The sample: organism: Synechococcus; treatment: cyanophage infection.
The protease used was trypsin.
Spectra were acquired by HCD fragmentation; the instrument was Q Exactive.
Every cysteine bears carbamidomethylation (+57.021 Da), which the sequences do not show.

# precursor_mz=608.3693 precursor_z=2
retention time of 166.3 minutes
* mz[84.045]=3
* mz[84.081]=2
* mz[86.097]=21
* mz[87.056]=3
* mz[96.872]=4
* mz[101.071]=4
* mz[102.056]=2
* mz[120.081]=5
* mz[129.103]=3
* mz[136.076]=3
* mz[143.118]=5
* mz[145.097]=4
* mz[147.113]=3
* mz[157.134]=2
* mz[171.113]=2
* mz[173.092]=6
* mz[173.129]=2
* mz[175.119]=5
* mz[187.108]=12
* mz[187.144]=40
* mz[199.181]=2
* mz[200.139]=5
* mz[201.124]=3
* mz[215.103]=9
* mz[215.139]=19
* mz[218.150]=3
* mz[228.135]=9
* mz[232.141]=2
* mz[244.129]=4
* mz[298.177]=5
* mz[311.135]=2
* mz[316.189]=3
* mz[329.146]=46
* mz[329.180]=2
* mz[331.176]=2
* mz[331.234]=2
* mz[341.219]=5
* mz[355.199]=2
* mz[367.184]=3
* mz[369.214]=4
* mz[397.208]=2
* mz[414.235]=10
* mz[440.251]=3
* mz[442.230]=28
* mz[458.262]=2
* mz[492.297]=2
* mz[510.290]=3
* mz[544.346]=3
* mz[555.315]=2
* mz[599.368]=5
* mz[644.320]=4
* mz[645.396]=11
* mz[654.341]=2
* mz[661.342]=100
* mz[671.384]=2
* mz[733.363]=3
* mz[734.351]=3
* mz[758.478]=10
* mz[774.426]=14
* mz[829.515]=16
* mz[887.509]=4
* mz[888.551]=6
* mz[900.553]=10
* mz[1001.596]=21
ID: TLTAAITNVLAK
Estimated confidence: 0.99
Other contenders: none in contention
Modified residues: none
Monoisotopic mass: 1214.7234 Da
Intensity explained: 39%
Bond coverage: 9 of 11
Measured neutral mass: 1214.724 Da
Specificity: one end was not made by the enzyme
Residues whose order the peaks leave open: T1-L2, N8-V9
Annotated peaks: a2 at 187.144 | immonium L/I at 86.097 | y10 at 1001.596 | b2 at 215.139 | y8 at 829.515 | y6 at 645.396 | y7 at 758.478 | y9 at 900.553 | y2-H2O at 200.139 | parent-H2O++ at 599.368 | b3-H2O at 298.177 | b4-H2O at 369.214 | int. TAA at 244.129 | b3 at 316.189 | b5-H2O at 440.251 | y2 at 218.150 | y1 at 147.113 | immonium N at 87.056 | y1-H2O at 129.103 | y5 at 544.346 | y2-NH3 at 201.124 | y10-H2O++ at 492.297 | immonium K-NH3 at 84.081 | int. ITN at 329.180 | y3 at 331.234 | b5 at 458.262